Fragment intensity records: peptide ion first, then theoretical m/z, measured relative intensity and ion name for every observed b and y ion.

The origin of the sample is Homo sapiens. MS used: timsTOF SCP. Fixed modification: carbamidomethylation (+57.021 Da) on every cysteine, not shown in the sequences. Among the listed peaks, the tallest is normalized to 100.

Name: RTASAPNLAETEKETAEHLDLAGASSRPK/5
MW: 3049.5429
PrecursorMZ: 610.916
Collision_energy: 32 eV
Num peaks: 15
323.188 72 y6(2+)
406.225 100 b8(2+)
416.225 33 b4
487.262 51 b5
487.299 30 y4
501.272 77 y10(2+)
574.331 65 y5
645.368 33 y6
698.358 56 b7
702.389 48 y7
726.384 66 y14(2+)
773.426 13 y8
811.442 33 b8
886.510 29 y9
1001.537 38 y10

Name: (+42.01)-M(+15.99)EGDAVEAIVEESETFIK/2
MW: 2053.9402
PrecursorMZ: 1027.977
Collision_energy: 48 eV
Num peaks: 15
376.117 100 b3
407.265 80 y3
491.144 100 b4
508.313 78 y4
562.181 96 b5
661.250 51 b6
724.388 56 y6
790.292 66 b7
853.430 38 y7
861.329 40 b8
974.414 22 b9
982.473 40 y8
1081.541 55 y9
1194.625 88 y10
1394.705 8 y12

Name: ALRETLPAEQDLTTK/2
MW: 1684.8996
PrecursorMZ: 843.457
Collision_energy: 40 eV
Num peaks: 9
248.160 77 y2
349.208 100 y3
462.292 31 y4
571.320 65 b5
577.319 46 y5
684.404 40 b6
1109.595 40 b10
1224.622 56 b11
1337.706 47 b12

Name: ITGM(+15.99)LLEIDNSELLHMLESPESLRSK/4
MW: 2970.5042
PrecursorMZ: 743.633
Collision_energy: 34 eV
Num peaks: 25
360.206 65 y6(2+)
390.246 55 y3
408.732 100 y7(2+)
419.196 55 b4
452.248 62 y8(2+)
532.280 51 b5
573.312 43 y10(2+)
590.362 90 y5
645.364 39 b6
707.361 50 y12(2+)
719.405 43 y6
774.407 30 b7
816.457 61 y7
820.445 62 y14(2+)
848.435 54 b15(2+)
884.967 72 y15(2+)
887.491 53 b8
903.489 29 y8
928.483 59 y16(2+)
1035.018 58 b18(2+)
1043.018 39 y18(2+)
1099.560 69 y19(2+)
1164.081 75 y20(2+)
1220.623 75 y21(2+)
1276.657 30 y11

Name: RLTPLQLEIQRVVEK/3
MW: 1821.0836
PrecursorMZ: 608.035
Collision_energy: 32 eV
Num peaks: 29
276.155 19 y2
291.192 35 b5(2+)
355.221 35 b6(2+)
371.240 62 b3
375.224 37 y3
411.763 40 b7(2+)
436.272 24 y7(2+)
468.293 30 b4
474.292 28 y4
476.285 27 b8(2+)
500.793 36 y8(2+)
557.335 61 y9(2+)
581.377 100 b5
621.364 47 y10(2+)
630.393 10 y5
674.907 41 b11(2+)
709.436 20 b6
724.441 19 b12(2+)
726.433 26 y12(2+)
758.452 22 y6
773.975 47 b13(2+)
822.520 25 b7
838.496 69 b14(2+)
871.536 17 y7
951.562 19 b8
1000.579 12 y8
1064.646 12 b9
1113.663 16 y9
1241.721 18 y10

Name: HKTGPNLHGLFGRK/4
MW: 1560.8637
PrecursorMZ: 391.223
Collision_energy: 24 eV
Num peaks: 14
360.235 72 y3
367.209 64 b3
407.738 100 y7(2+)
424.230 51 b4
464.280 81 y8(2+)
471.749 79 b9(2+)
507.304 78 y4
521.301 49 y9(2+)
528.291 38 b10(2+)
569.828 72 y10(2+)
620.388 76 y5
635.326 59 b6
677.409 54 y6
748.410 63 b7

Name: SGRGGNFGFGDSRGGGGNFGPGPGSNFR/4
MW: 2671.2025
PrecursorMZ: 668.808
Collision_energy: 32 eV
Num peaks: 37
301.162 15 b3
339.172 31 y6(2+)
367.172 19 b8(2+)
367.683 28 y7(2+)
415.205 22 b5
416.209 67 y8(2+)
436.230 15 y3
440.707 31 b9(2+)
444.720 31 y9(2+)
469.217 18 b10(2+)
518.254 26 y10(2+)
523.262 34 y4
526.731 27 b11(2+)
529.248 16 b6
580.284 20 y5
648.297 24 b13(2+)
660.808 41 y14(2+)
676.316 25 b7
676.808 19 b14(2+)
677.337 58 y6
705.319 15 b15(2+)
733.338 26 b8
733.830 18 b16(2+)
734.358 36 y7
762.340 9 b17(2+)
767.369 16 y16(2+)
819.362 100 b18(2+)
831.411 74 y8
880.406 24 b9
888.432 9 y9
892.896 9 b19(2+)
896.909 23 y19(2+)
921.407 51 b20(2+)
970.443 18 y20(2+)
998.444 23 b22(2+)
998.954 14 y21(2+)
1052.454 11 b11

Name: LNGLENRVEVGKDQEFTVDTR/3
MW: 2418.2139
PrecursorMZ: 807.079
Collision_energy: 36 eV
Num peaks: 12
276.167 86 y2
391.194 80 y3
591.310 93 y5
591.317 38 b11(2+)
619.804 59 y10(2+)
655.365 48 b12(2+)
712.878 44 b13(2+)
867.421 98 y7
965.487 100 b17(2+)
995.479 15 y8
1072.535 61 b19(2+)
1096.551 98 y19(2+)

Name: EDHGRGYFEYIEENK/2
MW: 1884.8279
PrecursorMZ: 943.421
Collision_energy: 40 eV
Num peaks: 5
382.136 73 b3
519.241 67 y4
632.325 48 y5
652.280 100 b6
1091.454 49 b9